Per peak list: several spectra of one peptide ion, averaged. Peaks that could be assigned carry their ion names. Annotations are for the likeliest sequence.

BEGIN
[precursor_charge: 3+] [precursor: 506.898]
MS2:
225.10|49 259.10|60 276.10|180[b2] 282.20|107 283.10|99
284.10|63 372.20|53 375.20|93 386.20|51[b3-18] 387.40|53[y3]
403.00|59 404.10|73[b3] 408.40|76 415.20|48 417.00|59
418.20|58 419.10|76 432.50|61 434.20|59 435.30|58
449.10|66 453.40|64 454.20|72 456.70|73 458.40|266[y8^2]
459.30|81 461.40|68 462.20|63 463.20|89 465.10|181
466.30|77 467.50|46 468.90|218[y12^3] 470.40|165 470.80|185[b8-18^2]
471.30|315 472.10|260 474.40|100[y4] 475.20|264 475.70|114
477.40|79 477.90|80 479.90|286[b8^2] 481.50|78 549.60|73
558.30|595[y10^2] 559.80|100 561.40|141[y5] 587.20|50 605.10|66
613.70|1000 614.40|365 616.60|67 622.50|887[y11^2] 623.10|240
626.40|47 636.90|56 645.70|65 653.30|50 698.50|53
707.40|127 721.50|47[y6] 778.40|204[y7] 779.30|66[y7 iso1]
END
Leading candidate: DC[Carbamidomethyl]QISHGC[Carbamidomethyl]SSVLR
Assignment confidence: very high, 99%
Modified residues: carbamidomethylation on C2 and carbamidomethylation on C8
Elemental formula: C59H99N21O22S2
Theoretical neutral mass: 1517.6715 Da
Explained intensity: 37%
Bonds covered: 9 of 12
From protein: DNA-directed RNA polymerase II subunit RPB2 (rpb2, Q02061)
Organism: Schizosaccharomyces pombe

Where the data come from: Sample organism: Schizosaccharomyces pombe. Spectra were acquired by CID fragmentation. MS2 resolution: low (0.5 m/z tolerance).